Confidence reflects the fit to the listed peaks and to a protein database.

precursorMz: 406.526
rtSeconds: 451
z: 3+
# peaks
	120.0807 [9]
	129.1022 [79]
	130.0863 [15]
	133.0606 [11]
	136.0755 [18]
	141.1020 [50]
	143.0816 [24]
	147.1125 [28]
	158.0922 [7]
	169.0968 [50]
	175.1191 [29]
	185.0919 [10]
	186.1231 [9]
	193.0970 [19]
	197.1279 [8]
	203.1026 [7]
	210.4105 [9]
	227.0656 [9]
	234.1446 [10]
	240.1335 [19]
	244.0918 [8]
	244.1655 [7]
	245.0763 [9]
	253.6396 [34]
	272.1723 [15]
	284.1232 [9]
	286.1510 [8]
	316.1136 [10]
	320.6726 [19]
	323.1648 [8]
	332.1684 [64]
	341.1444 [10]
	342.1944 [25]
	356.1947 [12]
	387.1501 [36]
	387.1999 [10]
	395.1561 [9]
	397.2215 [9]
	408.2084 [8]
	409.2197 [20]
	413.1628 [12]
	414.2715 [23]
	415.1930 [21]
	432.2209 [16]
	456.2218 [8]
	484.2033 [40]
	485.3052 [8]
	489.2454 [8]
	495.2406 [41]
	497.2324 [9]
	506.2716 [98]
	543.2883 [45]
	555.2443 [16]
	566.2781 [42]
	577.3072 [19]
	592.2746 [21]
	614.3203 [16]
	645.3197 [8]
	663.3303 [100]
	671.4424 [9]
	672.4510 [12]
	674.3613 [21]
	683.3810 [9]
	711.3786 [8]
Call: AAEDPAPASSSSK (0.99)
Modifications: none
Matched intensity: 42%
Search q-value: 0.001
Neutral mass: 1216.556 Da
Residues whose order the peaks leave open: E3-D4
Identified fragments: [(129.10, "y1-H2O"), (130.09, "y1-NH3"), (143.08, "b2"), (147.11, "y1"), (234.14, "y2"), (240.13, "internal APA"), (284.12, "internal DPA"), (316.11, "internal AED"), (323.16, "y7-H2O²⁺"), (332.17, "y7²⁺"), (387.15, "b4"), (408.21, "y4"), (413.16, "internal AEDP"), (484.20, "b5"), (495.24, "y5"), (555.24, "b6"), (566.28, "y6"), (645.32, "y7-H2O"), (663.33, "y7")]

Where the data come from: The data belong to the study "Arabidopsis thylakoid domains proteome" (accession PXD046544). This sample is of Arabidopsis thaliana origin. Thylakoids from rosettes solubilised with digitonin, fractions pelleted by differential centrifugation; short SDS-PAGE, in-gel trypsin digestion; C18 nanoLC 60 min gradient, Q Exactive HF data-dependent MS/MS, iRT peptides spiked. Recorded for this sample: strain: Col-0; genotype: wild type; material: thylakoid grana fraction. The protease used was trypsin. Spectra were acquired by HCD fragmentation.